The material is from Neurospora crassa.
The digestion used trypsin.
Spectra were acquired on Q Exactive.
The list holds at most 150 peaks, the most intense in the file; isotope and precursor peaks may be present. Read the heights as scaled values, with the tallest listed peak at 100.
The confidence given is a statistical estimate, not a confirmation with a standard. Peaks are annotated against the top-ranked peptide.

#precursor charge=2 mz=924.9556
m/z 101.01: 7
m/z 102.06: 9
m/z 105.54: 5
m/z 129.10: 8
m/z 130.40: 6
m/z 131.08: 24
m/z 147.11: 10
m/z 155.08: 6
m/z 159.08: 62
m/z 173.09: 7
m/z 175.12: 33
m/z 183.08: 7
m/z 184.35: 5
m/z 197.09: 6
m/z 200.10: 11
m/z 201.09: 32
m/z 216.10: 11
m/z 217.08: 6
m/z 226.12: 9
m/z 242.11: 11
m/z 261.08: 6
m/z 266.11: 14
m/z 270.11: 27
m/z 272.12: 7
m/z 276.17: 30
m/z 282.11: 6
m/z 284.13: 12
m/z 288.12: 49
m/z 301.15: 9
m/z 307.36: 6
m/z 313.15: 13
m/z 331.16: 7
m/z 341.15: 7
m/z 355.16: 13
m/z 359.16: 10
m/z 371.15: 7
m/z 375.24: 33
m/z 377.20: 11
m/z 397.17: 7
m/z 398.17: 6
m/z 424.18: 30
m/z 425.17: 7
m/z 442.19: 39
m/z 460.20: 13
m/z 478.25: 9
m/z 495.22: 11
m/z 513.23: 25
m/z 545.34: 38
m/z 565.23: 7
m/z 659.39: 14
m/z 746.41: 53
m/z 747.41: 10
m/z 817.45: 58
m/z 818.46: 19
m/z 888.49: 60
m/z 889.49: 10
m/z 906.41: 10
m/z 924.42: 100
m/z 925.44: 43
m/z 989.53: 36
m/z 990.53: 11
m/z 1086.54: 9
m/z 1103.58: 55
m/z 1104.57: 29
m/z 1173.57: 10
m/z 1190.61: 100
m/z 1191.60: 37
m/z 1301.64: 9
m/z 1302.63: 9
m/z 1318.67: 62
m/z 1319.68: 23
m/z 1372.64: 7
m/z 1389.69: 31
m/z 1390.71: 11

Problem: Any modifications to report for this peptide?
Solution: No, none.

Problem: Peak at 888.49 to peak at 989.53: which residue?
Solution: Gap 101.04: threonine (T), residue mass 101.05.

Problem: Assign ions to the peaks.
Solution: y12 1190.61; y13 1318.67; b2 159.08; y9 888.49; y8 817.45; y11 1103.58; y7 746.41; b3 288.12; b5-H2O 442.19; y5 545.34; y10 989.53; y1 175.12; y3 375.24; int. AE 201.09; y2 276.17; b3-H2O 270.11; b6-H2O 513.23; a2 131.08; y13 M+1 1319.68; y8 M+1 818.46; y6 659.39; b5 460.20; int. AQ 200.10; int. QS 216.10; y10 M+1 990.53; y7 M+1 747.41; b4 359.16; y12-NH3 1173.57; Imm-E 102.06; y13-NH3 M+1 1302.63; y13-NH3 1301.64; int. AT 173.09; b4-H2O 341.15; int. AE-H2O 183.08; int. AEA 272.12; a4 331.16; int. AT-H2O 155.08

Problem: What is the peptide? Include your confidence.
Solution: SAEATAQSNTAASNGLVTR
Est. probability: 99%

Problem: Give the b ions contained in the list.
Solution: b2, b3, b4 and b5.

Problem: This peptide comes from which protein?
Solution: ATP-dependent RNA helicase cyt-19, mitochondrial (cyt-19, Q1K8F7), residues 54 to 72.